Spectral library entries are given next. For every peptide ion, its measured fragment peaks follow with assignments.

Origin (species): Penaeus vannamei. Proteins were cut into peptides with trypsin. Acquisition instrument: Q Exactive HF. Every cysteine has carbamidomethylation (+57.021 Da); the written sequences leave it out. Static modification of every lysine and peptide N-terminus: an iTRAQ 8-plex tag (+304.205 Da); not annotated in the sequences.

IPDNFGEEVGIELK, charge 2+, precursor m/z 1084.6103
#1 110.072/10
#2 130.065/2
#3 133.043/3
#4 136.076/10
#5 138.055/2
#6 139.087/5
#7 141.093/9
#8 143.099/19
#9 143.110/6
#10 145.100/28
#11 145.110/7
#12 147.110/7
#13 149.117/4
#14 155.081/3
#15 157.097/5
#16 159.091/5
#17 159.104/4
#18 160.088/2
#19 161.110/5
#20 163.111/9
#21 167.081/2
#22 169.133/3
#23 175.119/9
#24 185.092/3
#25 197.128/3
#26 199.107/2
#27 201.182/25
#28 203.183/9
#29 205.191/5
#30 213.087/4
#31 219.192/18
#32 221.194/8
#33 223.201/4
#34 227.102/4
#35 253.079/14
#36 304.228/9
#37 305.210/30
#38 316.150/3
#39 322.187/4
#40 323.224/4
#41 327.129/4 (internal PDN)
#42 390.299/19 (a1)
#43 404.276/8
#44 417.293/5
#45 418.294/100 (b1)
#46 451.264/3
#47 451.320/19 (y1)
#48 564.400/8 (y2)
#49 565.362/2
#50 566.289/8
#51 630.374/4 (b3)
#52 681.319/4
#53 693.442/9 (y3)
#54 789.310/3
#55 863.551/10 (y5)
#56 957.470/4
#57 962.622/3 (y6)
#58 1091.669/3 (y7)
#59 1129.515/3
#60 1206.589/3 (b8)
#61 1277.733/3 (y9)
#62 1750.917/11 (y13)
#63 1863.977/4
#64 1864.949/3
Match probability: 0.99